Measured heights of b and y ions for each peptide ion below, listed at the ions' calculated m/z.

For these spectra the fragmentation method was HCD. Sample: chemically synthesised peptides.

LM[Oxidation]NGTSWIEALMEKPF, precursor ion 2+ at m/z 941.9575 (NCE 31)
1622.788;58 y14+
1508.745;22 y13+
1451.724;18 y12+
1363.638;6 b12+
1350.676;58 y11+
1263.644;52 y10+
1232.598;24 b11+
1119.514;30 b10+
1077.565;72 y9+
1048.477;15 b9+
964.481;110 y8+
919.434;20 b8+
885.415;12 y15++
835.438;64 y7+
806.350;49 b7+
764.401;75 y6+
651.317;150 y5+
620.271;13 b6+
533.239;39 b5+
520.277;91 y4+
432.191;53 b4+
391.234;275 y3+
375.170;86 b3+
263.139;1000 y2+
261.127;270 b2+
166.086;13 y1+

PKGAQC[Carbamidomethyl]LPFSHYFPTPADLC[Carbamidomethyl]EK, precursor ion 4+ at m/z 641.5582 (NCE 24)
1030.487;42 y9+
933.435;44 y8+
904.919;245 y15++
866.419;376 b15++
852.440;25 b8+
832.387;775 y7+
815.895;36 b14++
767.369;827 b13++
755.387;101 b7+
739.343;20 y12++
735.334;181 y6+
693.835;119 b12++
664.297;180 y5+
612.303;37 b11++
577.949;69 b15+++
549.270;78 y4+
544.266;23 b14+++
515.747;34 y9++
511.915;132 b13+++
482.272;14 b5+
462.892;54 b12+++
436.186;55 y3+
426.723;15 b8++
416.697;1000 y7++
378.197;158 b7++
321.655;49 b6++
226.155;38 b2+
147.113;36 y1+

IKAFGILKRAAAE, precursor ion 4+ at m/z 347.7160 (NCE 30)
928.557;342 y9+
758.452;223 y7+
645.368;253 y6+
630.397;171 b6+
585.380;73 b11++
573.835;199 y11++
538.317;92 y10++
517.313;1000 b5+
464.782;336 y9++
379.730;181 y7++
242.186;168 b2+
148.060;554 y1+

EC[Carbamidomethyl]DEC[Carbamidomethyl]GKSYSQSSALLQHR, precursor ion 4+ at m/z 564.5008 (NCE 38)
1126.596;31 y10+
1039.564;35 y9+
911.506;427 y8+
824.474;379 y7+
781.408;33 y14++
737.442;463 y6+
688.849;36 y12++
666.405;680 y5+
645.333;23 y11++
563.802;83 y10++
553.320;1000 y4+
456.257;72 y8++
440.236;795 y3+
412.741;62 y7++
405.107;142 b3+
369.224;88 y6++
333.706;128 y5++
312.178;375 y2+
290.081;115 b2+
277.164;122 y4++
175.119;514 y1+

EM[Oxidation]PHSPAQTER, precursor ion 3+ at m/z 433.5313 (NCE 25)
788.390;191 y7+
604.305;181 y5+
533.268;879 y4+
511.754;941 y9++
463.228;132 y8++
405.209;1000 y3+
351.182;294 y6++
277.085;169 b2+
203.108;116 y3++
175.119;154 y1+

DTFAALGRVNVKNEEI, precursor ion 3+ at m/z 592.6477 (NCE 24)
845.436;23 y7+
822.921;92 b15++
780.431;833 y14++
758.399;17 b14++
731.393;18 y6+
706.896;957 y13++
671.378;1000 y12++
636.857;46 b12++
635.859;458 y11++
632.325;39 y5+
619.309;34 b6+
579.317;487 y10++
550.807;30 y9++
506.225;103 b5+
504.230;13 y4+
435.187;131 b4+
416.719;13 b8++
364.150;111 b3+
217.082;216 b2+
132.102;99 y1+

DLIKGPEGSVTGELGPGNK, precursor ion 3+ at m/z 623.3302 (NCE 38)
1398.686;15 y15+
1283.648;22 b13+
1115.569;20 y12+
1097.584;21 b11+
1058.548;12 y11+
996.536;52 b10+
971.516;49 y10+
897.468;195 b9+
872.447;556 y9+
861.439;34 b18++
810.436;105 b8+
771.400;574 y8+
753.414;94 b7+
714.378;147 y7+
585.336;495 y6+
549.295;36 b11++
527.319;86 b5+
472.251;1000 y5+
470.297;24 b4+
436.727;15 y9++
415.230;744 y4+
377.211;14 b7++
342.202;124 b3+
318.177;103 y3+
293.171;13 y6++
261.156;165 y2+
229.118;418 b2+
208.119;15 y4++
147.113;115 y1+
131.081;43 y2++

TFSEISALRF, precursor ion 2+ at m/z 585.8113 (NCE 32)
1069.568;20 y9+
1005.536;56 b9+
922.499;1000 y8+
835.467;235 y7+
706.425;343 y6+
593.341;526 y5+
506.309;80 y4+
465.198;41 b4+
435.271;44 y3+
336.155;52 b3+
322.187;33 y2+
249.123;307 b2+
166.086;767 y1+

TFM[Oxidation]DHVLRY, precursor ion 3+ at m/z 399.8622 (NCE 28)
949.456;15 y7+
802.421;186 y6+
687.394;132 y5+
648.245;18 b5+
550.335;248 y4+
548.766;1000 y8++
475.232;791 y7++
451.266;270 y3+
401.714;112 y6++
344.200;211 y5++
338.182;85 y2+
324.626;19 b5++
249.123;53 b2+
182.081;53 y1+

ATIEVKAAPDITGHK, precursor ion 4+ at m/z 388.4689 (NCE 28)
1037.574;39 y10+
996.536;29 b10+
909.479;329 y9+
838.442;191 y8+
784.456;64 b8+
767.405;443 y7+
713.419;75 b7+
689.888;55 y13++
670.352;189 y6+
642.382;33 b6+
634.348;97 b13++
633.346;511 y12++
568.825;276 y11++
555.325;253 y5+
519.291;426 y10++
514.287;26 b5+
493.944;33 y14+++
460.261;221 y13+++
455.243;51 y9++
442.241;1000 y4+
422.566;38 y12+++
419.725;45 y8++
415.219;41 b4+
392.732;25 b8++
384.206;544 y7++
379.552;23 y11+++
357.213;97 b7++
341.193;368 y3+
321.695;14 b6++
286.176;19 b3+
284.172;184 y2+
278.166;169 y5++
221.624;128 y4++
173.092;315 b2+
147.113;177 y1+

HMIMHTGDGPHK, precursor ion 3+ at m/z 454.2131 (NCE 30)
1077.460;52 b10+
980.408;132 b9+
848.401;151 y8+
711.342;904 y7+
650.290;189 b5+
612.287;198 y11++
610.294;691 y6+
607.763;378 b11++
553.273;184 y5+
546.766;140 y10++
539.234;319 b10++
513.231;974 b4+
490.707;503 b9++
490.224;127 y9++
462.197;319 b8++
438.246;581 y4+
424.704;225 y8++
404.683;97 b7++
382.191;728 b3+
381.224;110 y3+
376.173;341 b6++
356.175;137 y7++
325.649;651 b5++
284.172;180 y2+
269.107;1000 b2+
147.113;550 y1+

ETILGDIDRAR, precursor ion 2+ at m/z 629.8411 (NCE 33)
1084.563;119 b10+
1028.585;85 y9+
1013.526;151 b9+
915.501;315 y8+
857.425;67 b8+
802.417;535 y7+
745.395;91 y6+
742.398;251 b7+
565.320;998 y10++
514.796;521 y9++
458.254;431 y8++
457.266;107 b4+
402.257;787 y3+
401.712;187 y7++
373.201;117 y6++
344.182;435 b3+
315.688;1000 y5++
246.156;297 y2+
231.098;661 b2+
175.119;570 y1+

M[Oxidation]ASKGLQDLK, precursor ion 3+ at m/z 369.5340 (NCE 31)
801.483;37 y7+
673.388;318 y6+
616.366;51 y5+
604.312;14 b6+
503.282;127 y4+
491.228;12 b5+
480.280;47 y9++
444.761;59 y8++
401.245;61 y7++
375.224;186 y3+
306.112;17 b3+
302.660;20 b6++
260.197;1000 y2+
219.080;51 b2+
147.113;792 y1+

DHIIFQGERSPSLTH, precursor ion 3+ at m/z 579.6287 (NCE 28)
1367.670;1 b12+
1258.617;9 y11+
1183.585;4 b10+
1111.549;7 y10+
1096.553;2 b9+
983.490;10 y9+
940.452;2 b8+
926.469;2 y8+
811.426;3 y14++
811.410;3 b7+
797.426;4 y7+
791.405;45 b14++
754.388;7 b6+
742.896;282 y13++
740.881;25 b13++
686.354;305 y12++
684.339;44 b12++
641.325;9 y6+
640.823;4 b11++
629.812;157 y11++
626.330;15 b5+
592.296;14 b10++
556.278;41 y10++
554.293;18 y5+
548.780;9 b9++
492.249;22 y9++
479.261;69 b4+
463.738;2 y8++
457.241;5 y4+
406.208;1 b7++
399.217;16 y7++
377.698;2 b6++
370.208;13 y3+
366.177;382 b3+
321.166;3 y6++
277.650;3 y5++
257.124;167 y2+
253.093;1000 b2+
156.077;633 y1+